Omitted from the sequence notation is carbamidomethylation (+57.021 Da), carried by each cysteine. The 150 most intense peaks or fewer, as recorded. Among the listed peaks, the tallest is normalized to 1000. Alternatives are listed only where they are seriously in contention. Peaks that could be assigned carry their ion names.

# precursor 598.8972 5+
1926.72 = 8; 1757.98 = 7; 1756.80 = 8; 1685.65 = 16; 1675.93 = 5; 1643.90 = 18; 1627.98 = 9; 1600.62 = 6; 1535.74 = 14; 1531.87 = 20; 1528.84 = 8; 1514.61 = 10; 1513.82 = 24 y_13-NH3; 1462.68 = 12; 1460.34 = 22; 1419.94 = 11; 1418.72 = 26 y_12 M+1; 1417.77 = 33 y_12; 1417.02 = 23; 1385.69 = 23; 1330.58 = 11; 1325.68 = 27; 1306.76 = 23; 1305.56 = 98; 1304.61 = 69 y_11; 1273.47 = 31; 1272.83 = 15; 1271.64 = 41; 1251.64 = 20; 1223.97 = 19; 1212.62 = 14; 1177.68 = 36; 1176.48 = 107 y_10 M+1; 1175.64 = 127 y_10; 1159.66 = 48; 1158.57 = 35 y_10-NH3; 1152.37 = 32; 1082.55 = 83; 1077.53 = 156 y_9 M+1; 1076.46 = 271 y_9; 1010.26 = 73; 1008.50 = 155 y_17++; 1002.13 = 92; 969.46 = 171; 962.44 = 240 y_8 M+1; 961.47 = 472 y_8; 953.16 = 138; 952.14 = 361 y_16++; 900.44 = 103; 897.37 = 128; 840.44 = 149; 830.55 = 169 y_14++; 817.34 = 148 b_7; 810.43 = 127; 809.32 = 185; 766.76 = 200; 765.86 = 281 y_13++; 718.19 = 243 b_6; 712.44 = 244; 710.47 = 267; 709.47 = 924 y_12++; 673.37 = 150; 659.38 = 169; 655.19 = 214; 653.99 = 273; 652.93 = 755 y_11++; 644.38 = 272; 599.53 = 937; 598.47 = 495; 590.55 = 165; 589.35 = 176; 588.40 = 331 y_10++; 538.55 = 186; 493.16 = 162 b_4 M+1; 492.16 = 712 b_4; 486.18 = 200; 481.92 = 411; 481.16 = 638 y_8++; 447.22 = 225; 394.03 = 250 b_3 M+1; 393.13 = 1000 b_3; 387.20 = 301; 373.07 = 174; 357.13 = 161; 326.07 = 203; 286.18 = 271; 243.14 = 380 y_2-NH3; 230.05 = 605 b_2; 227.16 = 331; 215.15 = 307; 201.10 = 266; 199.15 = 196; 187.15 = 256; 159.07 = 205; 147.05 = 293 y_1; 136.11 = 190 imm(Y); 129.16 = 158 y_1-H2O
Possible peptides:
- DNYVPEVSALDQEIIEVDPDTKEMLK	0.99
PTMs: none; Cleavages seen: 15 of 25; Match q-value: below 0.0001; Source protein: Small ribosomal subunit protein eS17 (Rps17, P63276); Location: 82-107; Protein's organism: Mus musculus; Observed mass: 2989.450 Da; Order not shown by the fragments: D1-N2, P5-E6, S8-A9, D11-Q12, P19-L25

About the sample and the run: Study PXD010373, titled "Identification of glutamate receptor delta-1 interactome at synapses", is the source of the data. This one is from Mus musculus. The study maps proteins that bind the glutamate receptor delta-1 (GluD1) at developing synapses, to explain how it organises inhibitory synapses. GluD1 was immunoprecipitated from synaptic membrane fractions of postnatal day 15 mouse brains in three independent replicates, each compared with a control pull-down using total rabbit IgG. Sample conditions: strain: Swiss; material: brain synaptic membrane fraction; time: postnatal day 15; extract: immunoprecipitation, on-bead tryptic digest. Protease: trypsin. Fragment spectra were generated by HCD and measured on Orbitrap Fusion Lumos. MS2 resolution: low (0.5 m/z tolerance).